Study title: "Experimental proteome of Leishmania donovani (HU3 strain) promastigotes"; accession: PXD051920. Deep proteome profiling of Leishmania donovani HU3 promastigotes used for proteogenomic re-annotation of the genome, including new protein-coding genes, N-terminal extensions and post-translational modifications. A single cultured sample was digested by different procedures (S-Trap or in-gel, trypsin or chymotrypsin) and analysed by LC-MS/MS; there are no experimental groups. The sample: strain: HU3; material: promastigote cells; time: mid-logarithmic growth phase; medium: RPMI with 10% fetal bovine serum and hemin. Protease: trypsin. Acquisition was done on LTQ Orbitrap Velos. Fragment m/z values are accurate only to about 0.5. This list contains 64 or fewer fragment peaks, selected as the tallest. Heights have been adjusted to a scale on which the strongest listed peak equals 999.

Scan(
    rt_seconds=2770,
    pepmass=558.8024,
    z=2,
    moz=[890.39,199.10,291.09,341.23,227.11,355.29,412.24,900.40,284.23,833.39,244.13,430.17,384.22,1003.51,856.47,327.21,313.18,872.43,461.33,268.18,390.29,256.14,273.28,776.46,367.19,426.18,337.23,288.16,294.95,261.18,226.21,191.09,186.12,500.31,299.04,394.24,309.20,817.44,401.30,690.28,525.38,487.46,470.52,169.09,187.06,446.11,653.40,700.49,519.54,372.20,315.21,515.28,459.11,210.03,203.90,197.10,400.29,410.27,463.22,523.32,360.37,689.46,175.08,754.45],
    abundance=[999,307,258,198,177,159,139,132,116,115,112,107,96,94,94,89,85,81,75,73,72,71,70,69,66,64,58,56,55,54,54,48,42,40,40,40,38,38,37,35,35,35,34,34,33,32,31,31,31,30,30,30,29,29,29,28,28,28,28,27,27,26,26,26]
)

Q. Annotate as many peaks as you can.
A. 261.18: y2+ +NK, 360.37: y3+ +V, 689.46: y6+ +EEA, 776.46: y7+ +S, 833.39: y8+ +G, 890.39: y9+ +G, 1003.51: y10+ +L, 227.11: b2+ +IL, 284.23: b3+ +G, 341.23: b4+ +G, 856.47: b9+, 244.13: y2-NH3+, 872.43: y9-H2O+, 410.27: b5-H2O+, 199.10: a2+, 256.14: a3+, 313.18: a4+, 400.29: a5+

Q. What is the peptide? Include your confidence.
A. ILGGSEEAVNK
Confidence: 99%
Alternative assignments: none in contention

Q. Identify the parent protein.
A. ATP-dependent RNA helicase (CGC20_32725, A0A3S5H7H8), residues 232 to 242.